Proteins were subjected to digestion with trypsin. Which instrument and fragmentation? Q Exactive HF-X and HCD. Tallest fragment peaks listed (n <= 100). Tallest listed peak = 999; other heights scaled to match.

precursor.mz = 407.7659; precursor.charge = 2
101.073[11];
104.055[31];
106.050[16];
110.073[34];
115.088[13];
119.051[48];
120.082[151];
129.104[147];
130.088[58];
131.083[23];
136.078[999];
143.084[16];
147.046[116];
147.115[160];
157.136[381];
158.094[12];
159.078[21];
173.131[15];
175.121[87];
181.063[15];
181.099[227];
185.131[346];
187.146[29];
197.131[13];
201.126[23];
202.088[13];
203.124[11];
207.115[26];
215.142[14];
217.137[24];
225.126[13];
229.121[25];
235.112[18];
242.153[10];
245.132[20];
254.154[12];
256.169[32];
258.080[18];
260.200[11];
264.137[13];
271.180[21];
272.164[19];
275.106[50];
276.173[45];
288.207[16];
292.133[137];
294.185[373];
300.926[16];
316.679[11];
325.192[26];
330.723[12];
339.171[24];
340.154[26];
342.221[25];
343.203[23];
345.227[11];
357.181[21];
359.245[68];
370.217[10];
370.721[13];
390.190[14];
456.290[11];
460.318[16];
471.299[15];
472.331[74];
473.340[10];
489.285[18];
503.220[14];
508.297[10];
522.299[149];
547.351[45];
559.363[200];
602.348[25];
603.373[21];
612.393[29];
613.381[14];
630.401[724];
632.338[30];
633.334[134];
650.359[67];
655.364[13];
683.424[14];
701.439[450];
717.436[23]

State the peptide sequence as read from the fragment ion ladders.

With m/z 407.7659 and charge 2+, the precursor has a neutral mass of 813.517 Da.

For the y series, read from the C-terminus and start from water plus a proton (19.018):
y1 175.121: +156.103 = R
y2 288.207: +113.086 = L/I
y3 359.245: +71.038 = A
y4 472.331: +113.086 = L/I
y5 559.363: +87.032 = S
y6 630.401: +71.038 = A
y7 701.439: +71.038 = A
Remainder from the last y ion to MH+: 113.09 = L/I

b series read N-terminus first; origin at a proton (1.007):
b2 185.131: +184.124 = a gap, perhaps A + L/I
b3 256.169: +71.038 = A
b4 343.203: +87.034 = S
b5 456.290: +113.087 = L/I
From: last b ion; to: whole peptide (MH+ - H2O); difference: 340.22 = an unassigned stretch

The peptide that matches is IAASLALR, with a calculated mass of 813.507 Da. The ladders do not distinguish L from I.

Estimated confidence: high, 99%
Peak annotations:
157.14,a2
158.09,y1-NH3
175.12,y1
185.13,b2
254.15,int ASL-H2O
256.17,b3
271.18,y2-NH3
272.16,int ASL
288.21,y2
325.19,b4-H2O
342.22,y3-NH3
343.20,b4
359.25,y3
456.29,b5
472.33,y4
559.36,y5
612.39,y6-H2O
613.38,y6-NH3
630.40,y6
683.42,y7-H2O
701.44,y7